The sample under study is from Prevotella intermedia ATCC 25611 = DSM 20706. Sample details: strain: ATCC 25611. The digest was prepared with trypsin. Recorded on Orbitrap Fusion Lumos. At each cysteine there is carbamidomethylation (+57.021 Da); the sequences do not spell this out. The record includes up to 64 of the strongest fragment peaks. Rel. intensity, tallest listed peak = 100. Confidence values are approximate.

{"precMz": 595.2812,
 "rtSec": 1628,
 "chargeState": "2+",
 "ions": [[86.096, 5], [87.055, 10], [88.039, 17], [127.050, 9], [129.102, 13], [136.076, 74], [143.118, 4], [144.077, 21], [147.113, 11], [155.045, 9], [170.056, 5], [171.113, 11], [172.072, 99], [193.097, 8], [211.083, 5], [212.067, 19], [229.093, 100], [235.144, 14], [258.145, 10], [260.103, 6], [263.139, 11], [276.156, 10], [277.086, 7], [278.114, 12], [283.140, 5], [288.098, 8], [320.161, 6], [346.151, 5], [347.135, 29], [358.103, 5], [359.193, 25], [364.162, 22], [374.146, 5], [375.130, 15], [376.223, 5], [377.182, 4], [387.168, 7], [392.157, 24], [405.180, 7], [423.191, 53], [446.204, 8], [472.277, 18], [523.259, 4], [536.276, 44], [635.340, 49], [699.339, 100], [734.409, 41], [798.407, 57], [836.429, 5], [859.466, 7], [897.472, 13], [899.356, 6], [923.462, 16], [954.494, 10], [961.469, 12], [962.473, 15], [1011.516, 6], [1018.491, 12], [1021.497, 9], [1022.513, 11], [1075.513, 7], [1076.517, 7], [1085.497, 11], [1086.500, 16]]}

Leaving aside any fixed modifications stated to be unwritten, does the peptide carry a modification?
Yes, the peptide has oxidation on M8.

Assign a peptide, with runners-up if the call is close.
NGGYVYIM(+15.99)EK
Estimated confidence: 99%

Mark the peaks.
86.10: imm(L/I) | 87.06: a1 | 129.10: y1-H2O | 136.08: imm(Y) | 144.08: a2 | 147.11: y1 | 155.05: b2-NH3 | 172.07: b2 | 211.08: b3-H2O | 212.07: b3-NH3 | 229.09: b3 | 235.14: internal-YV-CO | 258.15: y2-H2O | 263.14: internal-YV | 276.16: y2 | 277.09: internal-M(+15.99)E | 278.11: internal-GGY | 320.16: internal-GYV | 359.19: y3-CH4SO | 364.16: a4 | 374.15: b4-H2O | 375.13: b4-NH3 | 376.22: internal-VYI | 377.18: internal-GGYV | 392.16: b4 | 405.18: y3-H2O | 423.19: y3 | 472.28: y4-CH4SO | 523.26: internal-VYIM(+15.99) | 536.28: y4 | 635.34: y5-CH4SO | 699.34: y5 | 734.41: y6-CH4SO | 798.41: y6 | 897.47: y7-CH4SO | 954.49: y8-CH4SO | 961.47: y7 | 1011.52: y9-CH4SO | 1018.49: y8 | 1075.51: y9 | 1076.52: y9 M+1